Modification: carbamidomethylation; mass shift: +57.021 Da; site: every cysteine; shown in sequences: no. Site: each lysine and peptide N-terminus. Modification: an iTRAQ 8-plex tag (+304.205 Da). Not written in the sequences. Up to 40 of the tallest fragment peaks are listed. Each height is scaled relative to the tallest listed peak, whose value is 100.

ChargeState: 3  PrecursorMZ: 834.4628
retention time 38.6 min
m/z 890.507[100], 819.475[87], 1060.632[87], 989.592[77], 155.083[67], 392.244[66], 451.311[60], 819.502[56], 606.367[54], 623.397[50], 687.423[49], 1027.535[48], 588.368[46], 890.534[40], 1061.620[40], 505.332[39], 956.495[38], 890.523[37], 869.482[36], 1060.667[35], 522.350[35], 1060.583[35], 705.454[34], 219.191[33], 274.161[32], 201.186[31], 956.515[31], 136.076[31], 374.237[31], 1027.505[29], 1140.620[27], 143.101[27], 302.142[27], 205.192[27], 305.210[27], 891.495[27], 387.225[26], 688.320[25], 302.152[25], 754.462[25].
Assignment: SITVNAVAPGFIASDMTAK [50%]; alternatively SLTVNAVAPGFIASDMTAK [50%]
Leucine and isoleucine cannot be told apart here.
Observed mass: 2500.367 Da
Fragment matches, assuming the first: 451.311 = y1, 522.350 = y2, 623.397 = y3, 869.482 = y5, 956.495 = y6, 1027.535 = y7, 1140.620 = y8, 392.244 = b1, 505.332 = b2, 606.367 = b3, 705.454 = b4, 819.475 = b5, 890.523 = b6, 989.592 = b7, 1060.632 = b8, 588.368 = b3-H2O, 687.423 = b4-H2O, 155.083 = internal PG, 305.210 = whole tag

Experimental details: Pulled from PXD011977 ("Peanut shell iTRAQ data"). Biological source: Arachis hypogaea. For digestion, trypsin was used. Measured on TripleTOF 5600.